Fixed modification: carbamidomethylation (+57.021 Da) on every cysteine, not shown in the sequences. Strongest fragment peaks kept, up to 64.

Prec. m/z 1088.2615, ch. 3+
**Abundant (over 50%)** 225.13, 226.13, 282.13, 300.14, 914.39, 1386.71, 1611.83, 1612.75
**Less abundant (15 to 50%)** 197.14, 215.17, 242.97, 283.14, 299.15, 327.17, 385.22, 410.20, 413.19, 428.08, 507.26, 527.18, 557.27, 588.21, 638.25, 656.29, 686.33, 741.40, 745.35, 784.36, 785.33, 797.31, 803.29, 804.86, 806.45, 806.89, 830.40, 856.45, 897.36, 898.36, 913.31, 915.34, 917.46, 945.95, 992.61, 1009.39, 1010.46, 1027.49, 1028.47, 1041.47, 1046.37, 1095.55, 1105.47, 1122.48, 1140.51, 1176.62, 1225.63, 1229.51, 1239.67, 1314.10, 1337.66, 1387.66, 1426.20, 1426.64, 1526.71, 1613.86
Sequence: EIGLPQTTVEEEILVPKPLASTSIAEEIAGK
Certainty: fairly confident
Elemental formula: C145H244N34O50
Monoisotopic mass: 3261.7596 Da
Precursor mass error: +1.0 ppm
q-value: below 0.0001
Species: Trichodesmium erythraeum
Peaks accounted for:
y8+: 830.40
y9+ +S: 917.46
y11+ +ST: 1105.47
y12+ +A: 1176.62
y14+ +PL: 1386.71
y16+ +PK: 1611.83
y16++: 806.45
y17++ +V: 856.45
y27++: 1426.20
b2+ +EI: 242.97
b3+ +G: 300.14
b4+ +L: 413.19
b6+ +PQ: 638.25
b2-H2O+: 225.13
b3-H2O+: 282.13
a2+: 215.17
a4+: 385.22
y14+ 13C: 1387.66
y16+ 13C: 1612.75

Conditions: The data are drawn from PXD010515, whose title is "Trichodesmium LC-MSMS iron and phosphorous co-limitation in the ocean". The sample originates from Trichodesmium erythraeum IMS101. Sample conditions: strain: IMS101. Proteins were subjected to digestion with trypsin. What were the spectra measured on? Orbitrap Fusion. Expect fragment mass errors of up to 0.5 m/z.